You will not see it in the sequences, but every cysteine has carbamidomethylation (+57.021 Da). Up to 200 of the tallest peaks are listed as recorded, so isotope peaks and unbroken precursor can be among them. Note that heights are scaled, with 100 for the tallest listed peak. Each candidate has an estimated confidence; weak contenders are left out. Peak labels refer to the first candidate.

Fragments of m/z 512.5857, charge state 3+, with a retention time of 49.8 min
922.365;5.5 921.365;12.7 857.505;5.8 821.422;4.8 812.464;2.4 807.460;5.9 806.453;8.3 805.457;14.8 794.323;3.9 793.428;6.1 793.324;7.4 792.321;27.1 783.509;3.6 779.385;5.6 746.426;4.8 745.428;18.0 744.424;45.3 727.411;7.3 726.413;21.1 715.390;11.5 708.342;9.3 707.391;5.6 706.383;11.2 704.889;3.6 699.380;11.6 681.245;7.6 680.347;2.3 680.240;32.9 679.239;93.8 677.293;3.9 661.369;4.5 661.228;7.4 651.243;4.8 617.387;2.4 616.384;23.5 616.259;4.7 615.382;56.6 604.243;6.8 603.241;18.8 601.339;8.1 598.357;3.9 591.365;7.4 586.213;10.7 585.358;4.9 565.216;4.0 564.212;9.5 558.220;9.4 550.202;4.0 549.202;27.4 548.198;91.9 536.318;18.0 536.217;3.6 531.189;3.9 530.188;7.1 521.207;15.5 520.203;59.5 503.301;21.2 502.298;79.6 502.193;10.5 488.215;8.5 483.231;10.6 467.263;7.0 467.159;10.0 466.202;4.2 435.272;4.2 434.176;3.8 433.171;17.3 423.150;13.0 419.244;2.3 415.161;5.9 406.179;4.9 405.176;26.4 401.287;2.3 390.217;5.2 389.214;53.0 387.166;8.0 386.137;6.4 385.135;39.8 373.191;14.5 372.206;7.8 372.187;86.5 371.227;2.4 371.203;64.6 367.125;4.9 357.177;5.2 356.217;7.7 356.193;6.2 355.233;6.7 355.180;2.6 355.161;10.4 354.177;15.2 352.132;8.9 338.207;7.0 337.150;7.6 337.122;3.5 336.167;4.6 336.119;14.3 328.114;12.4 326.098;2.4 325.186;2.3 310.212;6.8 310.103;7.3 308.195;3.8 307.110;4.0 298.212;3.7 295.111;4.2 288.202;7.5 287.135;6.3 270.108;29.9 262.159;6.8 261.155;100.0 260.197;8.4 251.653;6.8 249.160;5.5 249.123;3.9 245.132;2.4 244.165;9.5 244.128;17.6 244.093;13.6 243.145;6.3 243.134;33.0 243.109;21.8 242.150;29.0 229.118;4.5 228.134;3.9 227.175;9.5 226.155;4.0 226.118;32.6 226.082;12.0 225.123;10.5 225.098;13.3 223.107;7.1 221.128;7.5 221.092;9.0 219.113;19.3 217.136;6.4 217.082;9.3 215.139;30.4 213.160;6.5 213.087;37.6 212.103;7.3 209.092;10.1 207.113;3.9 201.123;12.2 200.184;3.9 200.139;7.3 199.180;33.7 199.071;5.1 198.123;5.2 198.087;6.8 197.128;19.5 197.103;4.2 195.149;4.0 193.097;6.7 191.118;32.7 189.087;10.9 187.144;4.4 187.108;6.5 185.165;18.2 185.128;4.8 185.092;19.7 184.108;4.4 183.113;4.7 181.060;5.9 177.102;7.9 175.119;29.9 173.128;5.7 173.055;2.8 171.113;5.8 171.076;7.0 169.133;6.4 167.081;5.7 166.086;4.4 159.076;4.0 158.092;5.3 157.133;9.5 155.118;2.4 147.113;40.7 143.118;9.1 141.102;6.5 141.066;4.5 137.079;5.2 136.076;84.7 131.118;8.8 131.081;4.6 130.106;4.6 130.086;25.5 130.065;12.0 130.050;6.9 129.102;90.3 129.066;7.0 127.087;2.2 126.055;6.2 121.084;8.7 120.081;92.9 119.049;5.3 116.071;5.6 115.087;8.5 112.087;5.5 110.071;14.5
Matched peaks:
129.102	y1-H2O
130.086	y1-NH3
131.081	y2(2+)
136.076	imm(Y)
137.079	imm(Y)+i
147.113	y1
173.055	internal DG
185.092	a2
193.097	internal GY-CO
199.180	internal LI-CO
200.184	internal LI-CO+i
213.087	b2
215.139	internal IE-CO
217.136	internal MI-CO
221.092	internal GY
225.123	internal IE-H2O
227.175	internal LI
242.150	internal IQ
243.109	internal QN
243.134	internal IE
243.145	y2-H2O
244.128	y2-NH3
245.132	internal MI
251.653	y4(2+)
261.155	y2
262.159	y2+i
270.108	internal PDG
295.111	internal YM
308.195	y5(2+)
310.103	b3-H2O
328.114	b3
336.119	internal DGY
337.122	internal DGY+i
338.207	internal IEL-H2O
352.132	internal GYM
355.233	internal LIQ
356.193	internal IQN
356.217	internal IEL
367.125	b4-H2O
371.203	y3-H2O
372.187	y3-NH3
372.206	y3-H2O+i
373.191	y3-NH3+i
385.135	b4
386.137	b4+i
389.214	y3
390.217	y3+i
433.171	internal PDGY
434.176	internal PDGY+i
467.159	internal DGYM
502.298	y4
503.301	y4+i
520.203	a5
521.207	a5+i
530.188	b5-H2O
531.189	b5-H2O+i
548.198	b5
549.202	b5+i
550.202	b5+2i
564.212	internal PDGYM
565.216	internal PDGYM+i
598.357	y5-NH3
615.382	y5
616.384	y5+i
617.387	y5+2i
651.243	a6
661.228	b6-H2O
677.293	internal PDGYMI
679.239	b6
680.240	b6+i
681.245	b6+2i
726.413	y6-H2O
727.411	y6-H2O+i
744.424	y6
745.428	y6+i
746.426	y6+2i
792.321	b7
793.324	b7+i
794.323	b7+2i
857.505	y7
921.365	b8
922.365	b8+i
Assignment: DPDGYMIELIQNK
Probability: 95%
Alternative assignments: n/a
Mods: none | Chemical formula: C67H106N16O23S | Calculated monoisotopic mass: 1534.7337 Da | Share of listed intensity explained: 63% | Backbone bonds with an ion: 11 of 12 | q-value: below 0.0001 | Protein match: Lactoylglutathione lyase (gloA, B6ENQ6) | Protein positions: 118-130 | Taxon: Aliivibrio salmonicida | Order taken from the database: D1-P2

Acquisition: Source organism: Aliivibrio salmonicida LFI1238. Conditions of this sample: strain: LFI1238; medium: minimal medium with 1% beta-chitin as sole carbon source; time: mid-exponential phase. Proteins were proteolysed with trypsin. Tandem mass spectra were obtained on Q Exactive by means of HCD fragmentation.